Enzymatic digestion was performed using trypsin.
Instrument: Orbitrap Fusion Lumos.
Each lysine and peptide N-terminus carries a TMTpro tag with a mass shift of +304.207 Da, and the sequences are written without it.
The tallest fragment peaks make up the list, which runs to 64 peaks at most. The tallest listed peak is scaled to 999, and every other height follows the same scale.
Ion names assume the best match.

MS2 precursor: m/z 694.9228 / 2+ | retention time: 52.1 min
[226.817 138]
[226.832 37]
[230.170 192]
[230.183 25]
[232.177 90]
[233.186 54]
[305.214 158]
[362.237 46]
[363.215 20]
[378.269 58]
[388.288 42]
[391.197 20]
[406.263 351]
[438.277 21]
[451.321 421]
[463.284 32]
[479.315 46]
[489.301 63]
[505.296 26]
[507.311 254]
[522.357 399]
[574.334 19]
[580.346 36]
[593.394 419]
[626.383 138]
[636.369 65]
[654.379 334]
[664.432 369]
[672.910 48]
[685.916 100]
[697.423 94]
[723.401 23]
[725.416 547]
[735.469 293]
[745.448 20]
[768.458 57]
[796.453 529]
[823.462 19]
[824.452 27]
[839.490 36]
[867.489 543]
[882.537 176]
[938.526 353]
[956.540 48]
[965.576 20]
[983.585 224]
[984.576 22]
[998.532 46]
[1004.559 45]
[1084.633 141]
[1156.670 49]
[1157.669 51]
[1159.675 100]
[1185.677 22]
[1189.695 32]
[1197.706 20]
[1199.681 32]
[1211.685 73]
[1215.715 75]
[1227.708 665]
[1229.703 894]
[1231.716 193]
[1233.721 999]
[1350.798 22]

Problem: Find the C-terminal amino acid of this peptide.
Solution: Lysine, K.

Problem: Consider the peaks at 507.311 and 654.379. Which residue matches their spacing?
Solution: The difference is 147.068, which corresponds to phenylalanine (F), residue mass 147.068.

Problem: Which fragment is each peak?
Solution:
m/z 725.42: b4
m/z 867.49: b6
m/z 796.45: b5
m/z 451.32: y1
m/z 593.39: y3
m/z 522.36: y2
m/z 664.43: y4
m/z 938.53: b7
m/z 406.26: b1
m/z 654.38: b3
m/z 735.47: y5
m/z 507.31: b2
m/z 983.59: y7
m/z 882.54: y6
m/z 305.21: cleaved tag
m/z 626.38: a3
m/z 685.92: prec-H2O^2+
m/z 697.42: a4
m/z 636.37: b3-H2O
m/z 489.30: b2-H2O
m/z 378.27: a1
m/z 768.46: a5
m/z 479.32: a2
m/z 839.49: a6
m/z 965.58: y7-H2O
m/z 391.20: int(TFAA)

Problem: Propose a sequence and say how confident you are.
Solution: TTFAAAAK, firm, 99%

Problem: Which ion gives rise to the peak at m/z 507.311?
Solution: The peak at m/z 507.311 comes from b2, that is, the first 2 residues (TT), charge 1+.